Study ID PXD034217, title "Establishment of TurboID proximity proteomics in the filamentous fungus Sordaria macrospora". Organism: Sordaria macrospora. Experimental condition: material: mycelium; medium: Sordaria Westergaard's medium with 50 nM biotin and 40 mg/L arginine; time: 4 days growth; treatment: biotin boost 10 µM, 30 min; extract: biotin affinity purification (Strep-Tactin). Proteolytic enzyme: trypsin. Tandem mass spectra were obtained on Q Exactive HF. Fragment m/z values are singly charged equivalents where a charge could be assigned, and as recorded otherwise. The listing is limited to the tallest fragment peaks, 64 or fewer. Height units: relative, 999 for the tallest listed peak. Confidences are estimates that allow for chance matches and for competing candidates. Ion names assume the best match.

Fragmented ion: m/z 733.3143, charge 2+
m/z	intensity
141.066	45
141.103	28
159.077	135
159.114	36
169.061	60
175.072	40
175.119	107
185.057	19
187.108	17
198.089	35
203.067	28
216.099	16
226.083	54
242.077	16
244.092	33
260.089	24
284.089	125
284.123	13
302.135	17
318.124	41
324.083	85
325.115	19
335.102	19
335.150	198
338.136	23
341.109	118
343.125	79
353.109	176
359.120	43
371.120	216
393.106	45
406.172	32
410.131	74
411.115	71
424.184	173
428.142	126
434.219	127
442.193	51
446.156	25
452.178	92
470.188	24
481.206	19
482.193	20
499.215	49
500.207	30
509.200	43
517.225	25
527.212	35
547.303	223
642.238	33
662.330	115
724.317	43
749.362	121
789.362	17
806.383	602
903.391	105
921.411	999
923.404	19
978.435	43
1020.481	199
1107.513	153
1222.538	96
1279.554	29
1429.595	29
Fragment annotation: y1 +R at 175.119, y2 +C[Carbamidomethyl] at 335.150, y3 +V at 434.219, y4 +L at 547.303, y5 +D at 662.330, y6 +S at 749.362, y7 +G at 806.383, y8 +D at 921.411, y9 +V at 1020.481, y10 +S at 1107.513, y11 +D at 1222.538, y12 +G at 1279.554, b2 +E[Carbamidomethyl]G at 244.092, b3 +D at 359.120, b4 +S at 446.156, y2-NH3 at 318.124, y7-NH3 at 789.362, b2-H2O at 226.083, b3-H2O at 341.109, b4-H2O at 428.142, b5-H2O at 527.212, b6-H2O at 642.238, a1 at 159.077, a2 at 216.099, prec-H2O++ at 724.317, SV-CO internal at 159.114, DS-CO internal at 175.072, DS-H2O internal at 185.057, SV internal at 187.108, DS internal at 203.067, GDS-H2O internal at 242.077, GDS internal at 260.089, DSV-H2O internal at 284.123, DSV internal at 302.135
Matches: {"E[Carbamidomethyl]GDSVDGSDLVC[Carbamidomethyl]R": "75%", "[Carbamidomethyl]-EGDSVDGSDLVC[Carbamidomethyl]R": "10%"}
These differ only in where the modification sits.
Protein: Pyruvate carboxylase (SMACR_05967, A0A8S8ZUM7); Position in protein: 1134-1146; Taxon: Sordaria macrospora; Measured neutral mass: 1464.614 Da